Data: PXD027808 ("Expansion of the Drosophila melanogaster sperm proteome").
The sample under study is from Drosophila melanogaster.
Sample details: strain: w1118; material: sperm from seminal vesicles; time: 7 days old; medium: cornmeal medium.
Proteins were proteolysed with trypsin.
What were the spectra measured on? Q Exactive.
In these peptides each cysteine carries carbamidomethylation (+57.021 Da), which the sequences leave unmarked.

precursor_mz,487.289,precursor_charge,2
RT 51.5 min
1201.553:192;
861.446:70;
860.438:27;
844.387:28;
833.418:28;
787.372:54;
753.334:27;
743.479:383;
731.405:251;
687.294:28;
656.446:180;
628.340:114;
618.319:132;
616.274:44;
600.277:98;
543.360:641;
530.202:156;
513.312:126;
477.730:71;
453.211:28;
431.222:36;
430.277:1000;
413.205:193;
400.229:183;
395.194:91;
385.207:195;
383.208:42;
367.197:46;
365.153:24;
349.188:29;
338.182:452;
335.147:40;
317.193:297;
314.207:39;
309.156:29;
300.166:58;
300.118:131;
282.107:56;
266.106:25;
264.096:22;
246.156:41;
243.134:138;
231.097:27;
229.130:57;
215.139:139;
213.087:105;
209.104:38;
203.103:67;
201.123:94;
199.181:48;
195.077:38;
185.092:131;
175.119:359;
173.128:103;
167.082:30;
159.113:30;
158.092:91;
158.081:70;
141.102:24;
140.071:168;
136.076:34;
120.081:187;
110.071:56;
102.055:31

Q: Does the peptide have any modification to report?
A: Modifications to report: none.

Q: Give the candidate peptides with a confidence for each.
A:
- ETSLIIAAR	0.99

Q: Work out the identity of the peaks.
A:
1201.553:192 unassigned;
861.446:70 unassigned;
860.438:27 unassigned;
844.387:28 unassigned;
833.418:28 unassigned;
787.372:54 unassigned;
753.334:27 unassigned;
743.479:383 y7+;
731.405:251 unassigned;
687.294:28 unassigned;
656.446:180 y6+;
628.340:114 unassigned;
618.319:132 unassigned;
616.274:44 unassigned;
600.277:98 unassigned;
543.360:641 y5+;
530.202:156 unassigned;
513.312:126 unassigned;
477.730:71 unassigned;
453.211:28 unassigned;
431.222:36 unassigned;
430.277:1000 y4+;
413.205:193 b4-H2O+;
400.229:183 unassigned;
395.194:91 unassigned;
385.207:195 unassigned;
383.208:42 unassigned;
367.197:46 unassigned;
365.153:24 unassigned;
349.188:29 unassigned;
338.182:452 unassigned;
335.147:40 unassigned;
317.193:297 y3+;
314.207:39 int(SLI);
309.156:29 unassigned;
300.166:58 y3-NH3+;
300.118:131 b3-H2O+;
282.107:56 unassigned;
266.106:25 unassigned;
264.096:22 unassigned;
246.156:41 y2+;
243.134:138 unassigned;
231.097:27 b2+;
229.130:57 y2-NH3+;
215.139:139 unassigned;
213.087:105 b2-H2O+;
209.104:38 unassigned;
203.103:67 a2+;
201.123:94 int(SL);
199.181:48 unassigned;
195.077:38 unassigned;
185.092:131 unassigned;
175.119:359 y1+;
173.128:103 int(SL-CO);
167.082:30 unassigned;
159.113:30 unassigned;
158.092:91 y1-NH3+;
158.081:70 unassigned;
141.102:24 unassigned;
140.071:168 unassigned;
136.076:34 unassigned;
120.081:187 unassigned;
110.071:56 unassigned;
102.055:31 a1+

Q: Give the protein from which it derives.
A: Dynein heavy chain at 16F (Dhc16F, Q9VWZ3), residues 3200 to 3208.